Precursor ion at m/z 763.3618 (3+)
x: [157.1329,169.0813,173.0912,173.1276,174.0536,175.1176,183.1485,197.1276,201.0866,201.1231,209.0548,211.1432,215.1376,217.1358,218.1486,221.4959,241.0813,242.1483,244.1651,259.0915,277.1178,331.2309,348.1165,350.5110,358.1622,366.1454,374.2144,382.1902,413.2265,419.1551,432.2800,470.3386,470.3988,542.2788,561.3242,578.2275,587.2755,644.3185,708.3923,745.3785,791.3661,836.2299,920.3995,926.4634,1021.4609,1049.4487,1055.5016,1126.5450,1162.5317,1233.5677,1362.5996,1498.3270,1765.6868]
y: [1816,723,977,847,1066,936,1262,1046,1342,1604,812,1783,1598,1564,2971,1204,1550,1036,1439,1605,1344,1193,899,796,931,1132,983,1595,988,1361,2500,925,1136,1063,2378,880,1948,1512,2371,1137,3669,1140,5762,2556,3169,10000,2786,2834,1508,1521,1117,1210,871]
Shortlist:
#1 TAREEGFEELAEW(diox)FETLAK, 90%
Modifications: dioxidation on W13; Precursor mass error: -0.4 ppm; Explained intensity: 64%; Bonds covered: 13 of 18; Protein match: Rubrerythrin (rbr, A0A0K2GF07); Position in protein: 105-123; Organism: Nitrospira moscoviensis
Explained peaks:
mz,ion
1049.45,b9
920.40,b8
791.37,b7
218.15,y2
1126.55,y9
1055.50,y8
926.46,y7
432.28,y4
561.32,y5
708.39,y6
587.28,b5
259.09,int(EE)
201.12,y2-NH3
215.14,int(TL)
241.08,int(EE-H2O)
1233.57,b11
1162.53,b10
419.16,int(AEW(diox))
277.12,int(FE)
201.09,int(AE)
331.23,y3
366.15,int(W(diox)F)
1362.60,b12
197.13,int(TL-H2O)
173.09,b2
348.12,int(EW(diox))

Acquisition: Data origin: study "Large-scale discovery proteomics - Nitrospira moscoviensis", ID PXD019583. The material is from Nitrospira moscoviensis. Sample details: run type: fraction series; strain: M-1; genome: NZ_CP011801.1; material: cells; medium: NOB mineral salts medium with nitrite; setting: membrane bioreactor, steady state; extract: soluble protein fraction, high pH reversed-phase fractionated; fraction: high pH fraction 7. Proteins were subjected to digestion with trypsin. The peptides were measured on Q Exactive.